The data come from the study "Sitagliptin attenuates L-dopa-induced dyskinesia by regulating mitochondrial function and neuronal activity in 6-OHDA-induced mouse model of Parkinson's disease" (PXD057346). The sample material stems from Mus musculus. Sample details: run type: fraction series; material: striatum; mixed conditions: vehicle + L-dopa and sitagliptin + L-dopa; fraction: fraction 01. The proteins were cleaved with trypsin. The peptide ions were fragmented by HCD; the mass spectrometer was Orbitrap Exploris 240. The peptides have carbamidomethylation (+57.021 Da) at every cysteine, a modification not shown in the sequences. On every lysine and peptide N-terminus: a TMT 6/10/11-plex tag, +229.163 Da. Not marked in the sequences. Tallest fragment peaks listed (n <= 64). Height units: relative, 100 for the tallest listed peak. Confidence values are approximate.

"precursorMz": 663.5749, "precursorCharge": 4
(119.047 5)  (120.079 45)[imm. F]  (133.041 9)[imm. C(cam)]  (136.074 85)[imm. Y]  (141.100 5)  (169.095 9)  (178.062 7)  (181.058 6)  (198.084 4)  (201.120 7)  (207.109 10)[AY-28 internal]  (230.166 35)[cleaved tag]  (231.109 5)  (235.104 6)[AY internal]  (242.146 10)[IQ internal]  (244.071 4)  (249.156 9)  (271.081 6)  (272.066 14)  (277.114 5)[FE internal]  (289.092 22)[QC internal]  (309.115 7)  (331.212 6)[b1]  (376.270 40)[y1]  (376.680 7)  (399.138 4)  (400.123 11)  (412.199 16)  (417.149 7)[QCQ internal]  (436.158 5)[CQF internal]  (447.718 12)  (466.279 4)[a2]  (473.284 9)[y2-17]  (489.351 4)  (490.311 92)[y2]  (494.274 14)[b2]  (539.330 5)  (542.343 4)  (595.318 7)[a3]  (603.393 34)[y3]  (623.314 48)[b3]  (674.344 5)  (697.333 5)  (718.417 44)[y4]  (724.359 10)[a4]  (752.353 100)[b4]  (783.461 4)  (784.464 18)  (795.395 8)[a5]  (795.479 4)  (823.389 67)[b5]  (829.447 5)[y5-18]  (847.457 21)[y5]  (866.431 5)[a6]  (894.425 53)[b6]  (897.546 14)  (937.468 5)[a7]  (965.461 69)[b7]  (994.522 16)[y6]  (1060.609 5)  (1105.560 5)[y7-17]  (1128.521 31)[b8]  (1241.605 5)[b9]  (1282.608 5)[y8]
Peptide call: TYEEAAAYIQCQFEDLNK
Assignment confidence: almost certain
Formula: C112[13C]8H181N25[15N]2O38S
Precursor error: -10.8 ppm
Intensity explained: 82%
Cleavages seen: 16 of 17
Source protein: Guanine nucleotide-binding protein G(i) subunit alpha-1 (Gnai1, B2RSH2)
Position in protein: 295-312
Specificity: one end was not made by the enzyme
Residues the ladder does not order: C11-Q12